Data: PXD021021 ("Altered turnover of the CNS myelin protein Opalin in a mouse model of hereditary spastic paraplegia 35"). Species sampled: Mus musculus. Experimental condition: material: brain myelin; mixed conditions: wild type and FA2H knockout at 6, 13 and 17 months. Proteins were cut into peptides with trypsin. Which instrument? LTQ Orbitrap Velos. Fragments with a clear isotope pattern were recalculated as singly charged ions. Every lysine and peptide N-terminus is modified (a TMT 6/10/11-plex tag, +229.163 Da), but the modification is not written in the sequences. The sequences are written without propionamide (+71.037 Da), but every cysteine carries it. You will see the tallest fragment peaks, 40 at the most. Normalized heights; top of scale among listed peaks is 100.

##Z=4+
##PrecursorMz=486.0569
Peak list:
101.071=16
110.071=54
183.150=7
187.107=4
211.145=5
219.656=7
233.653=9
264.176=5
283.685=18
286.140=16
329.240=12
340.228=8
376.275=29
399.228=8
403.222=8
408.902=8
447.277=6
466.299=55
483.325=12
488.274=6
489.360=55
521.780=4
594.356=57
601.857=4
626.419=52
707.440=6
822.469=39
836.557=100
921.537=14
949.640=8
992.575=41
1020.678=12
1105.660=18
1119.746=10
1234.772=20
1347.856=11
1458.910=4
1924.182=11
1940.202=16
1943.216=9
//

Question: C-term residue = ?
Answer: Lysine, written K.

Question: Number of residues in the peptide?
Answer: Number of residues: 13.

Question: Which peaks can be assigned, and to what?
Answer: 376.275 = y1 +K, 489.360 = y2 +L, 626.419 = y3 +H, 836.557 = y5 +PL, 949.640 = y6 +I, 1020.678 = y7 +A, 1119.746 = y8 +V, 1234.772 = y9 +D, 1347.856 = y10 +L, 329.240 = b1 +V, 466.299 = b2 +H, 233.653 = b2++, 594.356 = b3 +Q, 707.440 = b4 +L, 822.469 = b5 +D, 921.537 = b6 +V, 992.575 = b7 +A, 1105.660 = b8 +I, 601.857 = b9++ +P, 403.222 = b5-NH3++, 488.274 = b7-NH3++, 183.150 = internal IP-CO, 211.145 = internal IP, 286.140 = internal DVA, 101.071 = immonium Q, 110.071 = immonium H

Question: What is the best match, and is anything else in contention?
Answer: VHQLDVAIPLHLK
Est. probability: 99%

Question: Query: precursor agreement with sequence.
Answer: Expected m/z 486.0567; deviation +0.4 ppm.

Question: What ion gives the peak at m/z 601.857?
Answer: m/z 601.857 represents b9++, namely the first 9 residues (VHQLDVAIP), charge 2+.

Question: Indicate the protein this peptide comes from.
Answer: Regulator of nonsense transcripts 2 (Upf2, A2AT37), residues 1132 to 1144.